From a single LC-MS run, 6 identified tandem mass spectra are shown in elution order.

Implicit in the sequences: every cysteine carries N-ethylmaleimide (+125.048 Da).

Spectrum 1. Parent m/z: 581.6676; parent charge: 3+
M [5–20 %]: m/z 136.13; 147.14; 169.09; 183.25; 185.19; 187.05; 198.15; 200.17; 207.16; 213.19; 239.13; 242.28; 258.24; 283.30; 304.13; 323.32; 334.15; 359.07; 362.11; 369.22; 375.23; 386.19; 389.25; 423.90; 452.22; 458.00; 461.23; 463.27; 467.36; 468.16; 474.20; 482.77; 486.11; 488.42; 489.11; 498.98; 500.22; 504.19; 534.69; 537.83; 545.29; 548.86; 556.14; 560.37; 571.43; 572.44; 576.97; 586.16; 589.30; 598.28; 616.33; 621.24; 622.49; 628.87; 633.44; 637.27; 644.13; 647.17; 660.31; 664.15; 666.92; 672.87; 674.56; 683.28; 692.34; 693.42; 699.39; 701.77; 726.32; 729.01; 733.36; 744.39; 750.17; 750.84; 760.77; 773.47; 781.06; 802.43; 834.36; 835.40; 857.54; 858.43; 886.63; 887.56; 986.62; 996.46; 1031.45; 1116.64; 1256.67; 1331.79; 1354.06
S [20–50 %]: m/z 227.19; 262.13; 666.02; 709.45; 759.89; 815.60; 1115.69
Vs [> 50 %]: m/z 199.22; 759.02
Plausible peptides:
1. IIVSSKEEIQQLLDK, probability 0.99
Monoisotopic mass: 1741.9826 Da
Cleavages seen: 14 of 14
Identified fragments: 147.14 is y1+; 199.22 is a2+; 227.19 is b2+; 262.13 is y2+; 375.23 is y3+; 488.42 is y4+; 598.28 is y5-H2O+; 616.33 is y5+; 622.49 is y10++; 666.02 is y11++; 709.45 is y12++; 744.39 is y6+; 759.02 is y13++; 815.60 is y14++; 857.54 is y7+; 858.43 is y7+ iso1; 886.63 is b8+; 986.62 is y8+; 1115.69 is y9+; 1116.64 is y9+ iso1

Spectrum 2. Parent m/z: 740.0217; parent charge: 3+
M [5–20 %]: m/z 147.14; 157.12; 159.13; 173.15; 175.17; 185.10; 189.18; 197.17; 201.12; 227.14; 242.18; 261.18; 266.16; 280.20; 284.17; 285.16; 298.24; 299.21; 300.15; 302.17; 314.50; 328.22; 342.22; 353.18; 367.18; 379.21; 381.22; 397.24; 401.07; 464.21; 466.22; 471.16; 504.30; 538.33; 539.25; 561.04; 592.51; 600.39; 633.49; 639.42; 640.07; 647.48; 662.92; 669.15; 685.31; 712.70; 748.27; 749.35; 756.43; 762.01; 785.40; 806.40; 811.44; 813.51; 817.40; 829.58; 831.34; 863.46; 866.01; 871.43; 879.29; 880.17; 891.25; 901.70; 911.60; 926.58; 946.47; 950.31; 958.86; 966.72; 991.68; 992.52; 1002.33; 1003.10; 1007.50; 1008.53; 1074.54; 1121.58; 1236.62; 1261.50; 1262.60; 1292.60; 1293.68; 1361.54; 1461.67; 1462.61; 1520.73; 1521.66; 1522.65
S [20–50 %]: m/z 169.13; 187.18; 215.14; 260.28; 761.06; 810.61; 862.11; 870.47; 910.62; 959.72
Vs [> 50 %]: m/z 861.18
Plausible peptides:
1. VDSPVTVCGDIHGQFYDLK, probability 0.99
Monoisotopic mass: 2217.0412 Da
Cleavages seen: 15 of 18
Identified fragments: 147.14 is y1+; 187.18 is a2+; 197.17 is b2-H2O+; 215.14 is b2+; 242.18 is y2-H2O+; 260.28 is y2+; 284.17 is b3-H2O+; 302.17 is b3+; 381.22 is b4-H2O+; 504.30 is y8++; 538.33 is y4+; 561.04 is y9++; 640.07 is y16+++; 685.31 is y5+; 761.06 is y12++; 810.61 is y13++; 813.51 is y6+; 861.18 is y14++; 870.47 is y7+; 871.43 is y7+ iso1; 901.70 is y15-H2O++; 910.62 is y15++; 926.58 is b8+; 958.86 is y16++; 1002.33 is y17++; 1007.50 is y8+; 1008.53 is y8+ iso1; 1292.60 is y11+; 1293.68 is y11+ iso1; 1520.73 is y12+; 1521.66 is y12+ iso1

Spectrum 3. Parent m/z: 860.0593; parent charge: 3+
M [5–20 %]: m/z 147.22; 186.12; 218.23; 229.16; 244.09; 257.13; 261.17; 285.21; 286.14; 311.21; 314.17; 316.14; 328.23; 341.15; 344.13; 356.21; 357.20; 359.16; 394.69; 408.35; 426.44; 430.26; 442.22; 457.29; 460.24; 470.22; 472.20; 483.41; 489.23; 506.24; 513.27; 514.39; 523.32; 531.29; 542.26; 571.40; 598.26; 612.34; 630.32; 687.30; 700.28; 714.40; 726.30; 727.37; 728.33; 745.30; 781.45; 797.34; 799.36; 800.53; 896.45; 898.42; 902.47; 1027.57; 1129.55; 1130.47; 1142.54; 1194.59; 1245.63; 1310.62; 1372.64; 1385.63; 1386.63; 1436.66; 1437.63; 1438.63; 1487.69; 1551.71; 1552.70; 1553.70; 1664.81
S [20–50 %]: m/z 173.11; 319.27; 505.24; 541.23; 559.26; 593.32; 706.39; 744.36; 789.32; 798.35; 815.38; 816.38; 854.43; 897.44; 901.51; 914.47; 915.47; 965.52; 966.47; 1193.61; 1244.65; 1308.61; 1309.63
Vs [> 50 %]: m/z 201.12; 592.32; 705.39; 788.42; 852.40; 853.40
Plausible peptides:
1. AEGSDVANAVLDGADCIM[+15.9949]LSGETAK, probability 0.99
Monoisotopic mass: 2577.1574 Da
Cleavages seen: 19 of 24
Identified fragments: 147.22 is y1+; 173.11 is a2+; 201.12 is b2+; 218.23 is y2+; 319.27 is y3+; 430.26 is y4-H2O+; 442.22 is b5-H2O+; 460.24 is b5+; 483.41 is y9++; 505.24 is y5+; 506.24 is y5+ iso1; 531.29 is a6+; 541.23 is b6-H2O+; 542.26 is b6-H2O+ iso1; 559.26 is b6+; 592.32 is y6+; 593.32 is y6+ iso1; 630.32 is b7+; 705.39 is y7+; 706.39 is y7+ iso1; 726.30 is b8-H2O+; 744.36 is b8+; 745.30 is b8+ iso1; 797.34 is b9-H2O+; 798.35 is b9-NH3+ or b16-H2O++; 815.38 is b9+; 816.38 is b9+ iso1; 852.40 is y8+; 853.40 is y8+ iso1; 896.45 is b10-H2O+; 897.44 is b10-NH3+; 898.42 is b10-NH3+ iso1; 914.47 is b10+; 915.47 is b10+ iso1; 965.52 is y9+; 966.47 is y9+ iso1; 1027.57 is b11+; 1142.54 is b12+; 1193.61 is y10+; 1194.59 is y10+ iso1; 1308.61 is y11+; 1309.63 is y11+ iso1; 1385.63 is b15+; 1386.63 is b15+ iso1; 1436.66 is y13+; 1551.71 is y14+; 1552.70 is y14+ iso1; 1664.81 is y15+

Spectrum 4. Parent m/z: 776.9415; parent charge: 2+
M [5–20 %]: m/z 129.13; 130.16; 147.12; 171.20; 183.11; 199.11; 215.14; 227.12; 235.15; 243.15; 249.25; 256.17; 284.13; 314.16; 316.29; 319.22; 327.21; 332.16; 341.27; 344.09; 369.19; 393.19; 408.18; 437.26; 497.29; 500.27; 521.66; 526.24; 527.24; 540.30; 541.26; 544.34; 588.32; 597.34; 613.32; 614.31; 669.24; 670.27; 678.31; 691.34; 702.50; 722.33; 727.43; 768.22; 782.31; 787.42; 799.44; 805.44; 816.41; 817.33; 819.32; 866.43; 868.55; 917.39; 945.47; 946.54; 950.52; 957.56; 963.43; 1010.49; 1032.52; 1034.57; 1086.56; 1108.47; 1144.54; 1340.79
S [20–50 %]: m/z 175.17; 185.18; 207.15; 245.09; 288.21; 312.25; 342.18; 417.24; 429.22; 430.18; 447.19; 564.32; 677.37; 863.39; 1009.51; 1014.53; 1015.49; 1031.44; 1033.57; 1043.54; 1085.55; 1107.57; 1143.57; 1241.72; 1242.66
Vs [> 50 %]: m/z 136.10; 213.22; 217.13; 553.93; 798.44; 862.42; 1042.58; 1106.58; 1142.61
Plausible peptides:
1. VLVVGAGGIGCELLK, probability 0.99
Monoisotopic mass: 1551.8695 Da
Cleavages seen: 9 of 14
Identified fragments: 129.13 is y1-H2O+; 147.12 is y1+; 185.18 is a2+; 213.22 is b2+; 243.15 is y2-NH3+; 312.25 is b3+; 727.43 is y14++; 768.22 is precursor-H2O++; 787.42 is y6+; 805.44 is b10-H2O+; 957.56 is y8+; 1014.53 is y9+; 1015.49 is y9+ iso1; 1033.57 is b11-H2O+; 1034.57 is b11-H2O+ iso1; 1085.55 is y10+; 1086.56 is y10+ iso1; 1142.61 is y11+; 1143.57 is y11+ iso1; 1241.72 is y12+; 1242.66 is y12+ iso1; 1340.79 is y13+

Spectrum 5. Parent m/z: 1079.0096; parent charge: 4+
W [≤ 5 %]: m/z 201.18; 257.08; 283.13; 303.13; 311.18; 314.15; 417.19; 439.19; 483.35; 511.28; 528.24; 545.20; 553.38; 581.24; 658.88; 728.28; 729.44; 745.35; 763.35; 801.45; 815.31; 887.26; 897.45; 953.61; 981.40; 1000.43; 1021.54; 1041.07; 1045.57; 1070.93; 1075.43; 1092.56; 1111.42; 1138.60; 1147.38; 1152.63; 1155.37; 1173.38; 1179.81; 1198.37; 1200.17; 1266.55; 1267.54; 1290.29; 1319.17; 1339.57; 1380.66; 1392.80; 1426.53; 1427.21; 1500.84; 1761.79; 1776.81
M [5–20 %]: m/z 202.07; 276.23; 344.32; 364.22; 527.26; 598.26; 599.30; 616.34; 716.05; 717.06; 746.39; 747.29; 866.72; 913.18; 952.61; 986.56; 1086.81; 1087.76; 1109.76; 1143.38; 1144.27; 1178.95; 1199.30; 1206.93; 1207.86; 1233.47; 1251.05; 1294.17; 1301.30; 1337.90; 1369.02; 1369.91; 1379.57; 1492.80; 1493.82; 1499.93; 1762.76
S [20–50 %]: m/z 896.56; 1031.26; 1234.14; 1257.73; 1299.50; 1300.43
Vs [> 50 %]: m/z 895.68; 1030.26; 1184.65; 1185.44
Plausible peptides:
1. SNTGGQAFPQCVFDHWQILPGDPFDNSSRPSQVVAETR, probability 0.99
Monoisotopic mass: 4312.0032 Da
Cleavages seen: 15 of 37
Identified fragments: 202.07 is b2+; 276.23 is y2+; 303.13 is b3+; 417.19 is b5+; 527.26 is b6-H2O+; 545.20 is b6+; 598.26 is b7-H2O+; 599.30 is b7-NH3+; 616.34 is b7+; 716.05 is y13++; 745.35 is b8-H2O+; 746.39 is b8-NH3+; 747.29 is b8-NH3+ iso1; 763.35 is b8+; 895.68 is y16++; 986.56 is y9+; 1030.26 is y19++; 1086.81 is y20++; 1143.38 is y21++; 1184.65 is y30+++; 1233.47 is y31+++; 1369.02 is y24++; 1499.93 is y26++

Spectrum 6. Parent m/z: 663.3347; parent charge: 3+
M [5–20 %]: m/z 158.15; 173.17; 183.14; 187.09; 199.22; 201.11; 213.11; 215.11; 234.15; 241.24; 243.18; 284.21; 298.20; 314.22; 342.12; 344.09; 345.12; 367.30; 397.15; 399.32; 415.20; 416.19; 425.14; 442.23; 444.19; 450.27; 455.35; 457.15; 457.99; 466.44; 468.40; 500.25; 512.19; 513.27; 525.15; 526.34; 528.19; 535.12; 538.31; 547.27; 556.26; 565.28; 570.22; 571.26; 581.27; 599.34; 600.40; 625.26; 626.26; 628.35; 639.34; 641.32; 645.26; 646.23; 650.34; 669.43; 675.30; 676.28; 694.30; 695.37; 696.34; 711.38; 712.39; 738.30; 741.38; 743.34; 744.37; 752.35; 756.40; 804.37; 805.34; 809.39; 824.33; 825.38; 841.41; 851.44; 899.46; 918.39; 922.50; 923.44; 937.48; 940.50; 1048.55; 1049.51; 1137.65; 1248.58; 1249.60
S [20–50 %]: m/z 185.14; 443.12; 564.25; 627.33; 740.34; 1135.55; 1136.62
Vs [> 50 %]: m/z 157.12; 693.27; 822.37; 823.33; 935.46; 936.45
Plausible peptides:
1. AIVDCIISIIEENSESK, probability 0.99
Monoisotopic mass: 1986.9820 Da
Cleavages seen: 13 of 16
Identified fragments: 157.12 is a2+; 185.14 is b2+; 234.15 is y2+; 284.21 is b3+; 399.32 is b4+; 450.27 is y4+; 468.40 is y8++; 547.27 is y5-NH3+; 564.25 is y5+; 565.28 is y5+ iso1; 627.33 is b5+; 628.35 is b5+ iso1; 639.34 is b11-H2O++; 675.30 is y6-H2O+; 693.27 is y6+; 694.30 is y6+ iso1; 712.39 is a6+; 740.34 is b6+; 741.38 is b6+ iso1; 804.37 is y7-H2O+ or b14-H2O++; 822.37 is y7+; 823.33 is y7+ iso1; 918.39 is y8-NH3+; 922.50 is b8-H2O+; 935.46 is y8+; 936.45 is y8+ iso1; 940.50 is b8+; 1048.55 is y9+; 1135.55 is y10+; 1136.62 is y10+ iso1; 1248.58 is y11+; 1249.60 is y11+ iso1

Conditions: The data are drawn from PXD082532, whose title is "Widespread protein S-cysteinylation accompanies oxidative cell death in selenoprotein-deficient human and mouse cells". The study covers Homo sapiens and Mus musculus. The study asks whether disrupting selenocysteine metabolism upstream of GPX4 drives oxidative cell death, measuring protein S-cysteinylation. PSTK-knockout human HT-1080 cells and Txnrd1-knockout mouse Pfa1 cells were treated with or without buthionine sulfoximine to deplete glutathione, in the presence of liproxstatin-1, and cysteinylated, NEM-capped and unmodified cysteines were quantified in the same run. Experimental condition: extract: in-gel tryptic digest. Proteins were subjected to digestion with trypsin. Precursors were fragmented using HCD; instrument: Orbitrap Fusion Lumos. The fragment scans are low resolution (about ±0.5 m/z).